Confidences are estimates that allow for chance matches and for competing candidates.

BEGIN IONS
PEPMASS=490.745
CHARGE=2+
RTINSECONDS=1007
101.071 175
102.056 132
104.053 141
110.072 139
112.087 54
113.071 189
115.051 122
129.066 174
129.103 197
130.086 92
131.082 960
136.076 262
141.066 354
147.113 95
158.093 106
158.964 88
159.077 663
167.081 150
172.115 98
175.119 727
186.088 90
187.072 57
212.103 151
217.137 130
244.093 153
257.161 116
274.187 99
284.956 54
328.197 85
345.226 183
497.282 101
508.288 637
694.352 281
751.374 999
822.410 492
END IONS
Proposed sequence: ASAGGEYAVR (high, 99%)
Bonds covered: 7 of 9
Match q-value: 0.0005
Precursor neutral mass: 979.475 Da
Order not shown by the fragments: A1-S2, G5-E6
Interpreted peaks: {"751.374": "y7", "131.082": "a2", "175.119": "y1", "159.077": "b2", "508.288": "y4", "822.410": "y8", "141.066": "b2-H2O", "694.352": "y6", "136.076": "Y immonium", "345.226": "y3", "101.071": "int(AG-CO)", "129.066": "int(AG)", "244.093": "int(GGE)", "212.103": "b3-H2O", "102.056": "E immonium", "115.051": "int(GG)", "257.161": "y2-NH3", "158.093": "y1-NH3", "274.187": "y2", "186.088": "int(AGG)", "328.197": "y3-NH3", "187.072": "int(GE)", "112.087": "R-NH3 immonium"}

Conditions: Proteins were digested with trypsin. MS used: Q Exactive.